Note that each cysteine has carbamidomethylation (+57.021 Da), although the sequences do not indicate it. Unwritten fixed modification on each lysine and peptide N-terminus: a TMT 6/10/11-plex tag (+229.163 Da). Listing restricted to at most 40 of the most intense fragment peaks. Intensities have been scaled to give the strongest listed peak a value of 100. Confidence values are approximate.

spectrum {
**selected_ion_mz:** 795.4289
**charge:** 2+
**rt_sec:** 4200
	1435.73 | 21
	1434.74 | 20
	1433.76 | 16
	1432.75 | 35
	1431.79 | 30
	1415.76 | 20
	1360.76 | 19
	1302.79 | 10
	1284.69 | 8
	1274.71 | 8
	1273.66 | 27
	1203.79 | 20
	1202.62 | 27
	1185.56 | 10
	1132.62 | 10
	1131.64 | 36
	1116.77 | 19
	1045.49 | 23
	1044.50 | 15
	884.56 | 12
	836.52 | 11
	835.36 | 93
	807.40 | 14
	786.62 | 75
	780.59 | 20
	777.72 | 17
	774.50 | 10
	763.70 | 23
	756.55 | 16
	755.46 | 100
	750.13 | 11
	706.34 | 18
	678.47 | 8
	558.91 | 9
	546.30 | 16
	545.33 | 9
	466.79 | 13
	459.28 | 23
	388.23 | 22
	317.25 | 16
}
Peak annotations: 545.33 y5, 755.46 y7 +PL, 884.56 y8 +E, 1044.50 y9 +C, 1131.64 y10 +S, 1202.62 y11 +A, 1273.66 y12 +A, 317.25 b1 +S, 388.23 b2 +A, 459.28 b3 +A, 546.30 b4 +S, 706.34 b5 +C, 835.36 b6 +E, 1045.49 b8 +PL, 1302.79 b11 +ASV, 1415.76 b12 +L, 1284.69 b11-H2O, 678.47 a5, 807.40 a6, 1185.56 b10-H2O or y11-NH3, 786.62 precursor-H2O^2, 756.55 y7 13C, 836.52 b6 13C, 1132.62 y10 13C, 1203.79 y11 13C, 1274.71 y12 13C
Top hit: SAASCEPLASVLR - 99%
Precursor error: -0.8 ppm
Explained intensity: 71%
Backbone bonds with an ion: 9 of 12
Neutral mass: 1588.843 Da
Residues whose order the peaks leave open: P7-L8, A9-V11

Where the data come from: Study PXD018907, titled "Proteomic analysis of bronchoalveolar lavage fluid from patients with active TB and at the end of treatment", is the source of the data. Species of origin: Homo sapiens. Sample conditions: material: bronchoalveolar lavage fluid supernatant; mixed groups: active TB pretreatment and end of treatment in one TMT set; extract: albumin and IgG depleted, C18 StageTip fractionated peptides; fraction: fraction 5. The proteins had been digested by trypsin. Fragmentation by CID; spectra measured on Orbitrap Fusion Lumos. Fragment m/z values are accurate only to about 0.5.